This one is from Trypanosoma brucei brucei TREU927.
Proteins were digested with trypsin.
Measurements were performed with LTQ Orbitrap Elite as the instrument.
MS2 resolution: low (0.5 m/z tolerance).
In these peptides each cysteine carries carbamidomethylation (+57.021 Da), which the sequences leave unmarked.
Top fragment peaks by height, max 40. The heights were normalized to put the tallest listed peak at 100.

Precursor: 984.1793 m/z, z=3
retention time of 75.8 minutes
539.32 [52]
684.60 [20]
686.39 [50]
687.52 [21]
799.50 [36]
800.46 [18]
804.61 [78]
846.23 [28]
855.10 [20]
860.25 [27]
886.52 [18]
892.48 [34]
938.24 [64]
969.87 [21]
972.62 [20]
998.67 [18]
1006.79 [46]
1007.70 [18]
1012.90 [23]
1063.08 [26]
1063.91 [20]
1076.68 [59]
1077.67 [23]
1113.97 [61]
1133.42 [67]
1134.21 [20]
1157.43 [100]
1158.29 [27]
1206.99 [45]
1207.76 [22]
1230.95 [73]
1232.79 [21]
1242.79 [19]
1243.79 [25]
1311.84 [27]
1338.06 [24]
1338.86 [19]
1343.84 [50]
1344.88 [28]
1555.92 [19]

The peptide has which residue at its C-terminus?
Arginine [R].

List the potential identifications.
FETLFSTLHRYPDTPFAQLFPLPGR (0.99)

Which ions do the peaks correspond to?
mz,ion
539.32,y5
686.39,y6
687.52,y6 13C
799.50,y7
800.46,y7 13C
804.61,b13²⁺
855.10,b14²⁺
860.25,y15²⁺
892.48,y23³⁺
938.24,y16²⁺
998.67,y9
1006.79,y17²⁺
1012.90,b17²⁺
1063.08,y18²⁺
1076.68,b18²⁺
1113.97,y19²⁺
1133.42,b19²⁺
1157.43,y20²⁺
1206.99,b20²⁺
1230.95,y21²⁺
1232.79,b10
1242.79,y11
1311.84,b22²⁺
1338.06,y23²⁺
1343.84,y12
1344.88,y12 13C
1555.92,y14

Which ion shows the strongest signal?
The peak at m/z 1157.43 is the ion y20²⁺, which here means the last 20 residues (STLHRYPDTPFAQLFPLPGR), charge 2+.

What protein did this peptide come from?
Potassium voltage-gated channel, putative (Tb10.61.0090, Q387P8), residues 21 to 45.

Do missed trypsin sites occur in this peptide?
n = 1; after R10.

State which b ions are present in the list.
b10, b13, b14, b17, b18, b19, b20 and b22.